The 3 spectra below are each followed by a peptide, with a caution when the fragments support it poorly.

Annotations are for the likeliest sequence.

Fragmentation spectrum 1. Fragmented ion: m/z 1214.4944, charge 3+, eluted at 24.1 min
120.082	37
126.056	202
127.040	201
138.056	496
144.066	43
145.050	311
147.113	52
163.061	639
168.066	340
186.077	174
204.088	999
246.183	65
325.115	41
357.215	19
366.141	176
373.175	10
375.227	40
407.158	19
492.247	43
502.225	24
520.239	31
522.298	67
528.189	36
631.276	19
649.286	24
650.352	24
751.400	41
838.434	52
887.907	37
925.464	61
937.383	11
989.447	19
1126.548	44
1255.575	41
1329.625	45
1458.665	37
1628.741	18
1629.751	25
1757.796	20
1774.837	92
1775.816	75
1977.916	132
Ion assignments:
mz,ion
147.113,y1 +K
246.183,y2 +V
375.227,y3 +E
522.298,y4 +F
650.352,y5 +Q
751.400,y6 +T
838.434,y7 +S
925.464,y8 +S
1126.548,y10 +SN
1255.575,y11 +E
407.158,b4
520.239,b5 +L
649.286,b6 +E
937.383,b9 +SNS
357.215,y3-H2O
502.225,b5-H2O
631.276,b6-H2O
492.247,a5
138.056,oxonium HexNAc fragment
144.066,oxonium HexNAc fragment
168.066,oxonium HexNAc-2H2O
186.077,oxonium HexNAc-H2O
204.088,oxonium HexNAc
366.141,oxonium HexHexNAc
528.189,oxonium Hex2HexNAc
887.907,Y0++
989.447,Y1++
1774.837,Y0
1977.916,Y1
373.175,int. SDGL
120.082,F immonium
Peptide: FSDGLESN(HexNAc2Hex9)SSTQFEVK as its M+2 isotope 90%
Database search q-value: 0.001 | Residues the ladder does not order: F1-G4, S7-N8

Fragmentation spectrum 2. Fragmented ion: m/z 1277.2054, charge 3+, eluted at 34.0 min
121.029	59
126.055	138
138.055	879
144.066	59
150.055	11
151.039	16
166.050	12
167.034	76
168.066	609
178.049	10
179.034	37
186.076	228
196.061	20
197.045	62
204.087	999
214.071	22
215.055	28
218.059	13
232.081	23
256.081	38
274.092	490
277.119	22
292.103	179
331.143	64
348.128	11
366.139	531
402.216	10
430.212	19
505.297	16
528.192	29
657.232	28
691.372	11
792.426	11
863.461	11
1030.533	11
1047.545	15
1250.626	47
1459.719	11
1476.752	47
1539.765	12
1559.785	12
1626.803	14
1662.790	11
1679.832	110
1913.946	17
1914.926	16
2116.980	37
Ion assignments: -
Peptide: none found

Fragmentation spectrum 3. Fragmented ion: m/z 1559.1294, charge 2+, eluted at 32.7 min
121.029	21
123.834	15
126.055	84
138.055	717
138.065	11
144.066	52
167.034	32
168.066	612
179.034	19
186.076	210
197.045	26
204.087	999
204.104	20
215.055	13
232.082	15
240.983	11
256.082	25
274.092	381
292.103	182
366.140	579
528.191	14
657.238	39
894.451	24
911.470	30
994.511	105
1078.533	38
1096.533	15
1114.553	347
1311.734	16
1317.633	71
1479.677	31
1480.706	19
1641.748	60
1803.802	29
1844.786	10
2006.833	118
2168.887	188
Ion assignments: -
Peptide: no confident match

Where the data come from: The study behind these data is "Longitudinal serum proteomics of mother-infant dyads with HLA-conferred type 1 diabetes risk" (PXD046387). Organism: Homo sapiens. Sample details: material: serum; clinical group: HLA-conferred type 1 diabetes risk. Digest: trypsin. For these measurements the instrument was Q Exactive HF and fragmentation was done by HCD.